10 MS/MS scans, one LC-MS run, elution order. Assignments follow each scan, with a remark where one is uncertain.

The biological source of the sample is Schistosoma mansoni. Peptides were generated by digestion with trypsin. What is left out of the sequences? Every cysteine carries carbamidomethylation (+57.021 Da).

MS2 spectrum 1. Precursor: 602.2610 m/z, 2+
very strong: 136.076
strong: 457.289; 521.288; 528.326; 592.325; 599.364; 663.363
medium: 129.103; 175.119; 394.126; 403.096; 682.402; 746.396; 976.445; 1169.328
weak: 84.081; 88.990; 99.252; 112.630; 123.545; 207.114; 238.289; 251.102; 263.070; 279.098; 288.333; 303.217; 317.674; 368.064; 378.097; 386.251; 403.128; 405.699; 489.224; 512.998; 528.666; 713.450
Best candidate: YDDM(+15.99)AAAM(+15.99)KR (high)
Chemical formula: C48H78N14O18S2; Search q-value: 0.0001
Marked peaks:
imm K-NH3: 84.081
imm Y: 136.076
y1: 175.119
a2: 251.102
internal DM(+15.99): 263.070
b2: 279.098
y2: 303.217
internal DDM(+15.99): 378.097
y3-CH4SO: 386.251
b3: 394.126
y7 2+: 405.699
y4-CH4SO: 457.289
y4: 521.288
y5-CH4SO: 528.326
y5: 592.325
y6-CH4SO: 599.364
y6: 663.363
y7-CH4SO: 746.396

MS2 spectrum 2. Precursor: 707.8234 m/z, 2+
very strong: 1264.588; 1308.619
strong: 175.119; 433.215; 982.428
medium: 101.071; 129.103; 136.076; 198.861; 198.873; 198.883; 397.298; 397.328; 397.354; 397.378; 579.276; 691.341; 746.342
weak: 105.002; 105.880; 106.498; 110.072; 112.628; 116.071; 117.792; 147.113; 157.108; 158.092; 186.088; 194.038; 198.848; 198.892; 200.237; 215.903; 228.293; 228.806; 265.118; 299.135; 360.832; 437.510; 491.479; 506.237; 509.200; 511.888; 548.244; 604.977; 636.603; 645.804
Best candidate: YEGRYPTDGNSR (fairly high)
Chemical formula: C59H87N19O22; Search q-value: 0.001
Marked peaks:
imm Y: 136.076
y1-H2O: 157.108
y1-NH3: 158.092
y1: 175.119
a2: 265.118
y4: 433.215
b4: 506.237
y5: 548.244
y7: 746.342
b8: 982.428

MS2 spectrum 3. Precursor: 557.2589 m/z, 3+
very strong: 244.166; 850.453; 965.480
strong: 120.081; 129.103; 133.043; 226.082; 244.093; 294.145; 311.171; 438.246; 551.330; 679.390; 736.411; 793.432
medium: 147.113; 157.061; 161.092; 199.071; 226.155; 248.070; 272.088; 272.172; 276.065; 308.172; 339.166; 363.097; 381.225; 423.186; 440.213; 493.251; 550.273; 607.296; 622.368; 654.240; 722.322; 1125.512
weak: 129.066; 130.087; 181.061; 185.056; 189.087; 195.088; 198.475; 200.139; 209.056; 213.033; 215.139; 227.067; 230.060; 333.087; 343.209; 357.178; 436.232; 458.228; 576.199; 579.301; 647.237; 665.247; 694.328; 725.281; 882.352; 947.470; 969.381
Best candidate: ENITSCDGGGGALGHPK (high)
Chemical formula: C67H108N22O26S; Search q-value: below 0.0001
Marked peaks:
internal GA: 129.066
y1-H2O: 129.103
y1-NH3: 130.087
imm C(cam): 133.043
y1: 147.113
internal TS-CO: 161.092
internal TS: 189.087
internal GH: 195.088
internal IT: 215.139
b2-H2O: 226.082
y2-H2O: 226.155
b2-NH3: 227.067
internal SC-H2O: 230.060
b2: 244.093
y2: 244.166
internal SC: 248.070
internal CD: 276.065
internal LGH: 308.172
internal CDG: 333.087
b3-H2O: 339.166
b3: 357.178
internal SCD: 363.097
y3: 381.225
y4: 438.246
b4-H2O: 440.213
b4: 458.228
y5: 551.330
y6: 622.368
y7: 679.390
y8: 736.411
y9: 793.432
y10: 850.453
y11-H2O: 947.470
y11: 965.480
y12: 1125.512

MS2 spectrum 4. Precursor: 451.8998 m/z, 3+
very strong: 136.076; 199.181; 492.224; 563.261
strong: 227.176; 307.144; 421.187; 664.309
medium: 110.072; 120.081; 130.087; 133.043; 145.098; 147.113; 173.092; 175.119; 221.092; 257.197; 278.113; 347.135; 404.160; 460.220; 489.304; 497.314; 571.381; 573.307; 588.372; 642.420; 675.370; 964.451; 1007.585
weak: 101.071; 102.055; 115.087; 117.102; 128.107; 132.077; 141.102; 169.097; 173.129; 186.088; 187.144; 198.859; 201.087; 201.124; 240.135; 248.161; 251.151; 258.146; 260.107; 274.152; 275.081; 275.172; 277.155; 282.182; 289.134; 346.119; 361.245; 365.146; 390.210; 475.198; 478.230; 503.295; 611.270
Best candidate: IIYGGSVTAANCK (high)
Chemical formula: C58H96N16O19S; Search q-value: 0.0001
Marked peaks:
y1-NH3: 130.087
imm C(cam): 133.043
imm Y: 136.076
internal TA-CO: 145.098
y1: 147.113
internal TA: 173.092
internal VT-CO: 173.129
internal AN: 186.088
a2: 199.181
internal VT: 201.124
internal YG: 221.092
b2: 227.176
internal NC: 275.081
internal IY: 277.155
internal YGG: 278.113
y2-H2O: 289.134
y2: 307.144
internal ANC: 346.119
internal YGGS: 365.146
y3-NH3: 404.160
y3: 421.187
y4-NH3: 475.198
y4: 492.224
y5: 563.261
b6-H2O: 573.307
y6: 664.309
y10: 964.451

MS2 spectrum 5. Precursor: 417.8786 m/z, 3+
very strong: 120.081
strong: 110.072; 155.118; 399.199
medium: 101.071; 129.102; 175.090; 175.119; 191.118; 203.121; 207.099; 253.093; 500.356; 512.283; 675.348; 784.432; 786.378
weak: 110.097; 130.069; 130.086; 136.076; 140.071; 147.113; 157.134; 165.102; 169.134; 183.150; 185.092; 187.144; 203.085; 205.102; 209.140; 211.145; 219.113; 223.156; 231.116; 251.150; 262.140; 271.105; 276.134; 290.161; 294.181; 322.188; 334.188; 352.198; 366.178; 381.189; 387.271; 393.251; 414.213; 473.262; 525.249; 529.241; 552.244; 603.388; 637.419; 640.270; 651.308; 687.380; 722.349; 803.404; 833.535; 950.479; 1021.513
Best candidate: VMAFQYIHDK (high)
Chemical formula: C58H86N14O15S; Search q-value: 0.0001
Marked peaks:
imm Q: 101.071
imm H: 110.072
imm F: 120.081
y1-H2O: 129.102
y1-NH3: 130.086
imm Y: 136.076
y1: 147.113
internal MA-CO: 175.090
internal AF-CO: 191.118
internal MA: 203.085
a2: 203.121
internal AF: 219.113
internal IH-CO: 223.156
b2: 231.116
internal IH: 251.150
internal HD: 253.093
y2: 262.140
internal FQ: 276.134
internal IHD: 366.178
y3-H2O: 381.189
y3: 399.199
internal YIH: 414.213
y4: 512.283
internal YIHD: 529.241
y5: 675.348
y6-NH3: 786.378
y6: 803.404
y7: 950.479
y8: 1021.513

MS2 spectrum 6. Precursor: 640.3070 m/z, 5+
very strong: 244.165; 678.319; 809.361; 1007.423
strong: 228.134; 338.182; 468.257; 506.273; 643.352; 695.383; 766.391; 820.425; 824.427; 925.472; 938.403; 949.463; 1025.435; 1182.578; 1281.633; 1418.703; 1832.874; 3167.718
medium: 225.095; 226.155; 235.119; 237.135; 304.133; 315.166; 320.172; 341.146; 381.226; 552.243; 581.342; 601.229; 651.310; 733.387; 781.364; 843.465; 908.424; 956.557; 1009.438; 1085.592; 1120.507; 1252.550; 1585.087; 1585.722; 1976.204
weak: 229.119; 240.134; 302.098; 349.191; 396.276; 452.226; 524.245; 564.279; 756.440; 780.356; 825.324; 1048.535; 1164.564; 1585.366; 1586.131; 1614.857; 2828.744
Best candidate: ISHPENMESINLGDEIHVEQTENISHPK (high)
Chemical formula: C135H213N39O49S; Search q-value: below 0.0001
Marked peaks:
y2-H2O: 226.155
internal IN: 228.134
internal VE: 229.119
internal HP: 235.119
internal HV: 237.135
y2: 244.165
internal GDE: 302.098
internal SIN: 315.166
b3-H2O: 320.172
b3: 338.182
internal PEN: 341.146
y3: 381.226
internal NISH: 452.226
y4: 468.257
b5: 564.279
y5: 581.342
internal PENME: 601.229
b6: 678.319
y6: 695.383
y13 2+: 766.391
a7: 781.364
b7: 809.361
y7: 824.427
y16-NH3 2+: 908.424
y8: 925.472
b8: 938.403
b9-H2O: 1007.423
b9: 1025.435
b10-H2O: 1120.507
y10-H2O: 1164.564
y10: 1182.578
b11: 1252.550
y11: 1281.633
y12: 1418.703
y16: 1832.874

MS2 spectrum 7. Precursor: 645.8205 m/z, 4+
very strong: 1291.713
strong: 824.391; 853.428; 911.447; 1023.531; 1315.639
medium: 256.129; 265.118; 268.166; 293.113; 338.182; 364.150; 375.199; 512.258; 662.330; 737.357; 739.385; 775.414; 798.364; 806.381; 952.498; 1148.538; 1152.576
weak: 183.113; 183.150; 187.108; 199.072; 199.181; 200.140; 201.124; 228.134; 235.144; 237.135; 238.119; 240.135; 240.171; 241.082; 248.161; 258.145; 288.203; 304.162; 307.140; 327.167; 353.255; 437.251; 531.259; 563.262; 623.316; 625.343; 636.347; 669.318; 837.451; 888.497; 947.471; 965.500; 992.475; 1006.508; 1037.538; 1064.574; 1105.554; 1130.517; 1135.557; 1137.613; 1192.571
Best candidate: TVHVGENSPASSVYEAVNNLHAER (fairly high)
Chemical formula: C109H170N34O39; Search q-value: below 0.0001
Marked peaks:
b2-H2O: 183.113
internal SV: 187.108
internal NL-CO: 200.140
b2: 201.124
internal NL: 228.134
internal VH: 237.135
internal SPA-H2O: 238.119
internal SPA: 256.129
internal YE-CO: 265.118
internal YE: 293.113
y2: 304.162
b3: 338.182
internal YEA: 364.150
y3: 375.199
b4: 437.251
y4: 512.258
b11-H2O 2+: 531.259
b6: 623.316
y5: 625.343
b7: 737.357
y6: 739.385
b8-H2O: 806.381
b8: 824.391
y7: 853.428
y8: 952.498
b10: 992.475
y9-NH3: 1006.508
y9: 1023.531
y10-NH3: 1135.557
b12-H2O: 1148.538
y10: 1152.576
y11: 1315.639

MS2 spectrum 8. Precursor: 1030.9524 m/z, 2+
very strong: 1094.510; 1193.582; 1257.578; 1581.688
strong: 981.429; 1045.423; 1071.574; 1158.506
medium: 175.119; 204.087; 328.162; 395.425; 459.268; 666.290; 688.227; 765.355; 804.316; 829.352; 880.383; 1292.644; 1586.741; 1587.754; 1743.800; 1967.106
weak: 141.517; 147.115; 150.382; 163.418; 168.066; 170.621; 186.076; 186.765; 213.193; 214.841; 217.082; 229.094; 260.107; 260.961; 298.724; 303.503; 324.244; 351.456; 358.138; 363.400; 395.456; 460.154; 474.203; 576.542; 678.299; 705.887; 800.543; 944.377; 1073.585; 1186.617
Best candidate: TDMENNVVITDYTQM(+15.99)DR (high)
Chemical formula: C83H133N23O34S2; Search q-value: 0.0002
Marked peaks:
y1: 175.119
b2: 217.082
internal NNV: 328.162
internal ENN: 358.138
y5: 666.290
b6-NH3: 688.227
y6-CH4SO: 765.355
b7: 804.316
y6: 829.352
y7-CH4SO: 880.383
y7: 944.377
y8-CH4SO: 981.429
y8: 1045.423
y9-CH4SO: 1094.510
y9: 1158.506
y10-CH4SO: 1193.582
y10: 1257.578
y11-CH4SO: 1292.644

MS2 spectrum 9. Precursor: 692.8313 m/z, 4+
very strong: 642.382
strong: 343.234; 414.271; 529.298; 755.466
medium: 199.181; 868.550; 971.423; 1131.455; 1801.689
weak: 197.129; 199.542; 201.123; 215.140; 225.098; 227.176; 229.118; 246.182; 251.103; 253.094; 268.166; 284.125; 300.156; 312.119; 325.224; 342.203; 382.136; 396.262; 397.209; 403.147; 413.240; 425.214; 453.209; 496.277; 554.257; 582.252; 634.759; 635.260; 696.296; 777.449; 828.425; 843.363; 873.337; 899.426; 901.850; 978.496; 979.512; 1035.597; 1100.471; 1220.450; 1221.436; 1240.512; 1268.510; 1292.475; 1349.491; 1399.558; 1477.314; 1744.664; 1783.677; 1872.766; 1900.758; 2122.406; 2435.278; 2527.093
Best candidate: SIDHENFQCHMTEDGVLILDAPVK (high)
Chemical formula: C119H186N32O40S2; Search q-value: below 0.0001
Marked peaks:
internal PV: 197.129
internal LI-CO: 199.181
b2: 201.123
internal DH-CO: 225.098
internal LI: 227.176
internal ID: 229.118
y2: 246.182
internal DH: 253.094
internal APV: 268.166
internal DAP: 284.125
internal LDA: 300.156
y3-H2O: 325.224
internal ILD: 342.203
y3: 343.234
internal DHE: 382.136
y4-H2O: 396.262
internal LDAP: 397.209
internal TEDG: 403.147
internal ILDA: 413.240
y4: 414.271
a4: 425.214
b4: 453.209
y5: 529.298
a5: 554.257
b5: 582.252
b10 2+: 634.759
y6: 642.382
b6: 696.296
y7: 755.466
b7: 843.363
y8: 868.550
b8: 971.423
b9: 1131.455
a10: 1240.512
b10: 1268.510
b11: 1399.558
b14: 1744.664
b15-H2O: 1783.677
b15: 1801.689
a16: 1872.766
b16: 1900.758

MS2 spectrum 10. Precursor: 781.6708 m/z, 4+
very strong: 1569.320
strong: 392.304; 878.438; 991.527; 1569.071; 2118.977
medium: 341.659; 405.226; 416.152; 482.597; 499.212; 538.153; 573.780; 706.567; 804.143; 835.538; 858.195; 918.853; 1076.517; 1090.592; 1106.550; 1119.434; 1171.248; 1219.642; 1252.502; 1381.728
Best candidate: EEARPVSTNTYFLGIVKQVLSGDTIMVR (low)
Marked peaks:
y3: 405.226
y8: 878.438
y9: 991.527
y10: 1090.592